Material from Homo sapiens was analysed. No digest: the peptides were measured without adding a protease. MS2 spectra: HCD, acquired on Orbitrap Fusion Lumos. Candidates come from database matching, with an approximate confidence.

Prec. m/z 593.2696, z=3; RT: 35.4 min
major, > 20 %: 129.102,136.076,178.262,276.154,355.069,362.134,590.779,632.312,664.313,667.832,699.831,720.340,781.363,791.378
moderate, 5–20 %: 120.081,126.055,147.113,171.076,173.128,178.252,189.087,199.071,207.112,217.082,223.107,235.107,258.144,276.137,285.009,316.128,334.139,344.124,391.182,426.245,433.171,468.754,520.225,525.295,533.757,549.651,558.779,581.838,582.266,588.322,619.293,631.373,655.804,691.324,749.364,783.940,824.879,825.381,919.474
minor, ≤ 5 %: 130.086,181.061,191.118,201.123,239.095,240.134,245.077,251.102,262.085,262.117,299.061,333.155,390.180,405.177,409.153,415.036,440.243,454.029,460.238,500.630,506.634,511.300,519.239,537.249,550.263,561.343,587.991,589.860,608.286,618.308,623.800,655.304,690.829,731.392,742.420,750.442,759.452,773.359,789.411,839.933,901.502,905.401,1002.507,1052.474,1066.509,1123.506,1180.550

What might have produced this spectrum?
ESYAFNM[Oxidation]KATVEDEK (confidence 99%)

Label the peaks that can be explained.
120.081 (immonium F), 129.102 (y1-H2O), 130.086 (y1-NH3), 136.076 (immonium Y), 147.113 (y1), 173.128 (int. TV-CO), 189.087 (a2), 199.071 (b2-H2O), 201.123 (int. TV), 207.112 (int. YA-CO), 217.082 (b2), 223.107 (int. SY-CO), 235.107 (int. YA), 245.077 (int. ED), 251.102 (int. SY), 258.144 (y2-H2O), 262.085 (int. NM[Oxidation]), 262.117 (int. FN), 276.137 (int. M[Oxidation]K), 276.154 (y2), 333.155 (int. AFN), 362.134 (b3-H2O), 390.180 (int. NM[Oxidation]K), 391.182 (y3), 409.153 (int. FNM[Oxidation]), 433.171 (b4-H2O), 460.238 (y8++), 520.225 (y4), 533.757 (y9++), 537.249 (int. FNM[Oxidation]K), 558.779 (y10-CH4SO++), 582.266 (y10-NH3++), 590.779 (y10++), 619.293 (y5), 632.312 (y11-CH4SO++), 655.304 (y11-H2O++), 655.804 (y11-NH3++), 664.313 (y11++), 667.832 (y12-CH4SO++), 690.829 (y12-H2O++), 691.324 (y12-NH3++), 699.831 (y12++), 720.340 (y6), 749.364 (y13-CH4SO++), 773.359 (y7-H2O), 781.363 (y13++), 791.378 (y7), 824.879 (y14++), 825.381 (y14++ iso1), 919.474 (y8), 1002.507 (y9-CH4SO), 1066.509 (y9), 1180.550 (y10)
Probable second peptide in the scan: GGIVRTGTHGLLVKQED [z=3] - 519.239 (y4), 618.308 (y5), 731.392 (y6), 742.420 (b8), 901.502 (y8)